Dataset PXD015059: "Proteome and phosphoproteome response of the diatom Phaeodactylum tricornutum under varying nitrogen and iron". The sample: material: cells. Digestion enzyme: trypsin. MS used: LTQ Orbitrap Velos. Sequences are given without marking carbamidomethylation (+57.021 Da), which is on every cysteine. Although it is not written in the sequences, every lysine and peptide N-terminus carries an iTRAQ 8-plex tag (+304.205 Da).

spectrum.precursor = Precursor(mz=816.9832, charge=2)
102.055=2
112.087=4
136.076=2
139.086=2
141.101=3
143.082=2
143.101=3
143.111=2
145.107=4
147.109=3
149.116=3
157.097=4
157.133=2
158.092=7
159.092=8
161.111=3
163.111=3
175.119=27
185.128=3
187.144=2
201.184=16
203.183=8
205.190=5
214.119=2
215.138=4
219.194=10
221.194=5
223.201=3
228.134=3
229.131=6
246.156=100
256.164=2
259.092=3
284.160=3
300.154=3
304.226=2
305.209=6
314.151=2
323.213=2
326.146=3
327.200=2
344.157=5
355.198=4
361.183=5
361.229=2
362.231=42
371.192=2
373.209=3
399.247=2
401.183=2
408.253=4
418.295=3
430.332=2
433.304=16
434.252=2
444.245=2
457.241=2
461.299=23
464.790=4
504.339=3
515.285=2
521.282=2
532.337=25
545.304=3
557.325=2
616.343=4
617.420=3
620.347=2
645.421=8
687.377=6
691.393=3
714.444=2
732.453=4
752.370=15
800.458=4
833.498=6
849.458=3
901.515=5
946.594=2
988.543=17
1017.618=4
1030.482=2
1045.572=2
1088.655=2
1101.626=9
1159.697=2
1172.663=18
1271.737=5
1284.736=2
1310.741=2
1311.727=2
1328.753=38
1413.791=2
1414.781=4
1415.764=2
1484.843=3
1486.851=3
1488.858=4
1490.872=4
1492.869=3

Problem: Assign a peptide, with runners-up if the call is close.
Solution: GVAISTLAAALDAR
Confidence: 99%

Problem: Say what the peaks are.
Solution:
y(1) +R 175.119
y(2) +A 246.156
y(3) +D 361.183
y(5) +AL 545.304
y(6) +A 616.343
y(7) +A 687.377
y(8) +L 800.458
y(9) +T 901.515
y(10) +S 988.543
y(11) +I 1101.626
y(12) +A 1172.663
y(13) +V 1271.737
b(1) +G 362.231
b(2) +V 461.299
b(3) +A 532.337
b(4) +I 645.421
b(5) +S 732.453
b(6) +T 833.498
b(7) +L 946.594
b(8) +A 1017.618
b(9) +A 1088.655
b(10) +A 1159.697
y(1)-17 158.092
y(2)-17 229.131
y(3)-17 344.157
y(4)-17 457.241
b(5)-18 714.444
a(2) 433.304
a(3) 504.339
int(AA) 143.082
int(AI-28) 157.133
int(AI) 185.128
int(TL-28) 187.144
int(AAA) 214.119
int(TL) 215.138
int(LAA) 256.164
int(ALD) 300.154
int(LAAA) 327.200
int(AALD) 371.192
int(AIST) 373.209
imm(R-17) 112.087